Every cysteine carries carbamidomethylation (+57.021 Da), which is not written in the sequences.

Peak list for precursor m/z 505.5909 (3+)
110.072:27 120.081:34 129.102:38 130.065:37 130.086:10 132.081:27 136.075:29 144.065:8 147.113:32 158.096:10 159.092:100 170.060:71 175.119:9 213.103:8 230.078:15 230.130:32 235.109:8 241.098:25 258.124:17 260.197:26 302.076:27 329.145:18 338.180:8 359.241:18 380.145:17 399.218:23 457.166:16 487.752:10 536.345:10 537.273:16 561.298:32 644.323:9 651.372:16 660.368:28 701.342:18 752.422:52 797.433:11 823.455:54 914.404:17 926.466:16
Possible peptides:
  INDVFEHVSDALR - 99%
Chemical formula: C66H103N19O22
Mass error: -1.1 ppm
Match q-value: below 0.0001
Order not fixed by the main ion series: D3-V4, S9-D10, A11-L12
Labelled peaks: 110.072 -> imm(H); 120.081 -> imm(F); 175.119 -> y1; 329.145 -> int. NDV; 359.241 -> y3; 399.218 -> y7++; 537.273 -> y9++; 561.298 -> y5; 644.323 -> y11++; 660.368 -> y6; 701.342 -> y12++; 797.433 -> y7; 926.466 -> y8
Probable second peptide in the scan: WATDYLLK/2 at m/z 505.27, with 147.113 -> y1; 258.124 -> b2; 260.197 -> y2; 536.345 -> y4; 651.372 -> y5; 752.422 -> y6; 823.455 -> y7

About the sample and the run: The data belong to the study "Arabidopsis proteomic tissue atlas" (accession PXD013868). This sample is of Arabidopsis thaliana origin. The sample: strain: Columbia-0; genotype: wild type. The enzyme used for digestion was trypsin. The mass spectrometer used was Q Exactive HF, with HCD as the fragmentation method.